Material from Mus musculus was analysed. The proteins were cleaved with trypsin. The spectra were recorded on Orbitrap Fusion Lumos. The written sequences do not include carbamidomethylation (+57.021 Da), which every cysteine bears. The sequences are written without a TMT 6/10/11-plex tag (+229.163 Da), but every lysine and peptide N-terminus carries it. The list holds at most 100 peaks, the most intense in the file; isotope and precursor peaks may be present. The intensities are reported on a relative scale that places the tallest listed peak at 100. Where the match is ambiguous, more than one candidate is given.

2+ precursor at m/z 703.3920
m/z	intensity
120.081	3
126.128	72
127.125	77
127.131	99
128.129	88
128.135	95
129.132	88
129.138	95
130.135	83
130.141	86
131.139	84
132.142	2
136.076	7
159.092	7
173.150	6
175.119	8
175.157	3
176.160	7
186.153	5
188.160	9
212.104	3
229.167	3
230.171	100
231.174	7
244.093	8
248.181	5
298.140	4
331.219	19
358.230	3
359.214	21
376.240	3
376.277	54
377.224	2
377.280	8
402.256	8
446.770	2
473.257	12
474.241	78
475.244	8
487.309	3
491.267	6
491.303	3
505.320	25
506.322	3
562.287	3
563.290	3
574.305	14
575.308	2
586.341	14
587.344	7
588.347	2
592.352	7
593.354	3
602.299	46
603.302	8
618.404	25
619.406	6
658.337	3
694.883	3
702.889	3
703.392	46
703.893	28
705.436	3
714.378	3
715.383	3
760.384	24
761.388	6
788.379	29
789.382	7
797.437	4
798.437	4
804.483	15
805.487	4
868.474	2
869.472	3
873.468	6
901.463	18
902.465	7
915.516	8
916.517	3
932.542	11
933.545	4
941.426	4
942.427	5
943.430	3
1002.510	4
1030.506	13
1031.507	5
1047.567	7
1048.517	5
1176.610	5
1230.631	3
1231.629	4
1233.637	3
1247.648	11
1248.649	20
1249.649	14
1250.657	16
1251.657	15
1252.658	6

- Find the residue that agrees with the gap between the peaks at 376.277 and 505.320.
  The residue mass of glutamate (E) is 129.043, which matches the gap of 129.043.

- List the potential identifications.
  - EDQWLEK 99%

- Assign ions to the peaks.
  126.128 → reporter
127.125 → reporter
127.131 → reporter
128.129 → reporter
128.135 → reporter
129.132 → reporter
129.138 → reporter
130.135 → reporter
130.141 → reporter
131.139 → reporter
132.142 → reporter 13C
159.092 → W immonium
230.171 → tag ion
231.174 → tag ion 13C
244.093 → internal-DQ
331.219 → a1
359.214 → b1
376.277 → y1
377.280 → y1 13C
474.241 → b2
475.244 → b2 13C
487.309 → y2-H2O
505.320 → y2
506.322 → y2 13C
574.305 → a3
575.308 → a3 13C
602.299 → b3
603.302 → b3 13C
618.404 → y3
619.406 → y3 13C
694.883 → prec-NH3^2+
703.392 → prec^2+
703.893 → prec^2+ 13C
760.384 → a4
761.388 → a4 13C
788.379 → b4
789.382 → b4 13C
804.483 → y4
805.487 → y4 13C
873.468 → a5
901.463 → b5
902.465 → b5 13C
915.516 → y5-NH3
916.517 → y5-NH3 13C
932.542 → y5
933.545 → y5 13C
1002.510 → a6
1030.506 → b6
1031.507 → b6 13C
1047.567 → y6
Likely also present: QDLPNAM[+15.9949]NAAEITDK, 3+, precursor 702.37. Ions: b2 473.257, y2 491.303, b3 586.341, y3 592.352, y4 705.436, b5 797.437, b6 868.474